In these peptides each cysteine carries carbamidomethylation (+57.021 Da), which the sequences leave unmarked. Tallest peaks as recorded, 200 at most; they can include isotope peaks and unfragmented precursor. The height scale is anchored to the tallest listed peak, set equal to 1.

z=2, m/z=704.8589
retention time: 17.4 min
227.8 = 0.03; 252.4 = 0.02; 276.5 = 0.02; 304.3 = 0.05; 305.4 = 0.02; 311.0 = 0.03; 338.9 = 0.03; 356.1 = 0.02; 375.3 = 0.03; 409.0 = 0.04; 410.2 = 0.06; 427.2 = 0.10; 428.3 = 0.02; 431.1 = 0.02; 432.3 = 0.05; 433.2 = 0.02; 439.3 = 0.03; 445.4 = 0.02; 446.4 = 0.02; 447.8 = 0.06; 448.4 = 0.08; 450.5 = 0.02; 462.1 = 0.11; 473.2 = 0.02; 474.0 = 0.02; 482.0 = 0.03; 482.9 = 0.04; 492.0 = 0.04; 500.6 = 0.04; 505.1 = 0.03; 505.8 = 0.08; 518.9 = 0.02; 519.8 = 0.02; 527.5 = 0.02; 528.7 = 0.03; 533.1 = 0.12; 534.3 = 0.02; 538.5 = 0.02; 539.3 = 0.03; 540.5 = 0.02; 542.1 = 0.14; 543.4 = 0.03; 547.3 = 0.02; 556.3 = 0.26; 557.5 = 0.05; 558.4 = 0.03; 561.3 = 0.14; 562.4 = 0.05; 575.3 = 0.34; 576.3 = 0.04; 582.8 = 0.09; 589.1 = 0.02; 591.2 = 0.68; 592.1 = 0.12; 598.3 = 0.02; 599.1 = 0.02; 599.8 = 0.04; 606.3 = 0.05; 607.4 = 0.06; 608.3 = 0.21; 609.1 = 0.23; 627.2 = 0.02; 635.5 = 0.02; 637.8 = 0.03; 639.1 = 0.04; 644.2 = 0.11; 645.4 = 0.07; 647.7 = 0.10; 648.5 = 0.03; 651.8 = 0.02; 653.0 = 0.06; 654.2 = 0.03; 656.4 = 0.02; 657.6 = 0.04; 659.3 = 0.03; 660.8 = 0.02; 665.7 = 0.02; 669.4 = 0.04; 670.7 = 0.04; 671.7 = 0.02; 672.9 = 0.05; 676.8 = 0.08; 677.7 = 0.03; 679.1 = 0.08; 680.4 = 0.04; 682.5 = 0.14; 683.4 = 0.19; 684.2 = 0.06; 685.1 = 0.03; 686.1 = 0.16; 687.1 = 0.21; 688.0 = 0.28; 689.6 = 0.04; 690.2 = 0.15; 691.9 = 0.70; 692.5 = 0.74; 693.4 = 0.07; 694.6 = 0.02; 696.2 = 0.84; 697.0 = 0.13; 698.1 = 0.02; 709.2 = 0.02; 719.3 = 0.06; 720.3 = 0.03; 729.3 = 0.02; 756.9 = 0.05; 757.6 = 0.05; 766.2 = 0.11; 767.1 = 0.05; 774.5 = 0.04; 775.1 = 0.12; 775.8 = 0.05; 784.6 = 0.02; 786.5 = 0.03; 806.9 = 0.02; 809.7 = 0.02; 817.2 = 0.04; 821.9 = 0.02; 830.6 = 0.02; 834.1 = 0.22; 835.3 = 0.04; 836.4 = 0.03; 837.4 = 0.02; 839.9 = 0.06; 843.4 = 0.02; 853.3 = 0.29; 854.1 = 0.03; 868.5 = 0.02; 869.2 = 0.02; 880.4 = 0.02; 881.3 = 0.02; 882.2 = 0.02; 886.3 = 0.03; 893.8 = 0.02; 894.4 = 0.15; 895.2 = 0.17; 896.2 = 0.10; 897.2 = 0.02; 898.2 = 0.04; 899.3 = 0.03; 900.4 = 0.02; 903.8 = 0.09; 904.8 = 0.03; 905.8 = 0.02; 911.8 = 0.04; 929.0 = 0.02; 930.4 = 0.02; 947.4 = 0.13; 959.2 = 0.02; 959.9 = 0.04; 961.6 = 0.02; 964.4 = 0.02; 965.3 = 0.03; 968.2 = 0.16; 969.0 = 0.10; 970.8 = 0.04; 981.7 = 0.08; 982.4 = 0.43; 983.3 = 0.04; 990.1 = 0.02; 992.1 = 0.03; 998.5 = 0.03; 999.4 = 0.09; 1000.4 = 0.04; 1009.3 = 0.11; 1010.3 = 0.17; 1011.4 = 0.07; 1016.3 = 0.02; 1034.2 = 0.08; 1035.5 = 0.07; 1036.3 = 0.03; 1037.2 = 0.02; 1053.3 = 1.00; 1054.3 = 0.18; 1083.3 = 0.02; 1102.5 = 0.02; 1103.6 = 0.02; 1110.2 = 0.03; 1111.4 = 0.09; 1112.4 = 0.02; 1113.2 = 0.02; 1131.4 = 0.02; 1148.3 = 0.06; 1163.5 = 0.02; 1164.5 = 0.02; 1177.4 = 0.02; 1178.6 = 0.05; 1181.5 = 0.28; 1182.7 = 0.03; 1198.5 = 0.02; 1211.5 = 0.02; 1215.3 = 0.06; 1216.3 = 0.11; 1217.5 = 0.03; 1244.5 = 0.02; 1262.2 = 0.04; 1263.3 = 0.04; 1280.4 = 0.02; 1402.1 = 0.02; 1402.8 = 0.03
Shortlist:
* NLKAEYDLSNNK [near certain, 99%]
PTMs: none; Molecular formula: C60H97N17O22; Theoretical neutral mass: 1407.6994 Da; Precursor mass error: +2.7 ppm; Matched intensity: 34%; From protein: Valine--tRNA ligase (valS, B2UMS7); Organism: Akkermansia muciniphila; Residues the ladder does not order: S9-K12
Marked peaks:
mz,ion
410.2,b4-17
427.2,b4
428.3,b4 iso1
462.1,y4
556.3,b5
575.3,y5
576.3,y5 iso1
591.2,y10^2
647.7,y11^2
690.2,y6
696.2,p-18^2
719.3,b6
720.3,b6 iso1
853.3,y7
947.4,b8
982.4,y8
983.3,y8 iso1
1053.3,y9
1054.3,y9 iso1
1131.4,b10-17
1164.5,y10-17
1181.5,y10
1244.5,b11-18

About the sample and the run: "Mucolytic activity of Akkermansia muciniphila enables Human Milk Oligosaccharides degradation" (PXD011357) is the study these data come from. Sampled organism(s): Akkermansia muciniphila ATCC BAA-835. The study asks whether Akkermansia muciniphila can grow on human milk and degrade human milk oligosaccharides using its mucin-degrading enzymes. Label-free proteomics compared cells grown in basal medium with purified mucin (15 h) against cells grown with 10% human milk (48 h), with 4 biological replicates each and each gel lane cut into three slices. Sample details: strain: Muc T (ATCC BAA-835); material: cells; genotype: wild type; medium: basal medium with 0.5% purified mucin; time: 15 h. The protease here was trypsin. MS/MS on LTQ Orbitrap, fragmentation by CID. The fragment scans are low resolution (about ±0.5 m/z).